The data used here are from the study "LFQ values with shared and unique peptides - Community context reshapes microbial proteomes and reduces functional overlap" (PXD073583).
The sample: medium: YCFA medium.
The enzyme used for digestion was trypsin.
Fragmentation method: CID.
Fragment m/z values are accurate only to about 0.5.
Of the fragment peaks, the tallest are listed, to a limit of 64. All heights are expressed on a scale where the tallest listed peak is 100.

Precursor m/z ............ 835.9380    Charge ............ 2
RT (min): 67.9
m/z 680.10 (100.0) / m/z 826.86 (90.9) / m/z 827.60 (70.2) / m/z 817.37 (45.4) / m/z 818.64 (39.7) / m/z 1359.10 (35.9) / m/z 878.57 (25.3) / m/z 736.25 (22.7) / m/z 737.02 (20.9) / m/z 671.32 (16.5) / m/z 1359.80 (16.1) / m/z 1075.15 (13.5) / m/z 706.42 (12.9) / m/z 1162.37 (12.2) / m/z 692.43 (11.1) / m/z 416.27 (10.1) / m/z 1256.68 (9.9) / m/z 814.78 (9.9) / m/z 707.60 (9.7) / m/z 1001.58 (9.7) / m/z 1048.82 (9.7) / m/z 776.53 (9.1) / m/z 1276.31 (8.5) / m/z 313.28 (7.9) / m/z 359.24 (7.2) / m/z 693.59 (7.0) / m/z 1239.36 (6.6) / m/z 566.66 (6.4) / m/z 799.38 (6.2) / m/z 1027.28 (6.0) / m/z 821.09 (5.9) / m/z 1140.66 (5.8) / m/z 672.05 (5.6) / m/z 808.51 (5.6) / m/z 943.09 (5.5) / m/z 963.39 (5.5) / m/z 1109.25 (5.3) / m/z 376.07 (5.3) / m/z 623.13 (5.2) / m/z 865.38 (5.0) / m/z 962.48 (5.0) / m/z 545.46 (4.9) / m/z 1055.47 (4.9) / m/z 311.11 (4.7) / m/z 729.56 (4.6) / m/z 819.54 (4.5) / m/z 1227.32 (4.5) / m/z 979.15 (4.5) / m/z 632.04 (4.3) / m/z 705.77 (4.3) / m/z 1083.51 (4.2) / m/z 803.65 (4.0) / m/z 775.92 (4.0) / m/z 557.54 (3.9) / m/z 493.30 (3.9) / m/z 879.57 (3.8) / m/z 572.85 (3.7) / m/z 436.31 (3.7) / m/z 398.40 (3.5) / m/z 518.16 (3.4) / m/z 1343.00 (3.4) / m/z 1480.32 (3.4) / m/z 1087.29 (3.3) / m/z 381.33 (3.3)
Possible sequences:
* QALPVNGIWFEGPSR - 99%
Chemical formula: C77H115N21O21
Mass error: +2.3 ppm
Matched intensity: 42%
Cleavages seen: 8 of 14
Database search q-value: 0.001
Measured neutral mass: 1669.861 Da
Residues the ladder does not order: Q1-L3, P4-V5, G7-I8, P13-R15
Peak labels: 313.28 [b3+]; 359.24 [y3+]; 398.40 [y4-H2O+]; 416.27 [y4+]; 545.46 [y5+]; 680.10 [y12++]; 692.43 [y6+]; 776.53 [b8-NH3+]; 826.86 [precursor-H2O++]; 878.57 [y7+]; 879.57 [y7+ 13C]; 962.48 [b9-NH3+]; 1048.82 [y9+]; 1162.37 [y10+]; 1359.10 [y12+]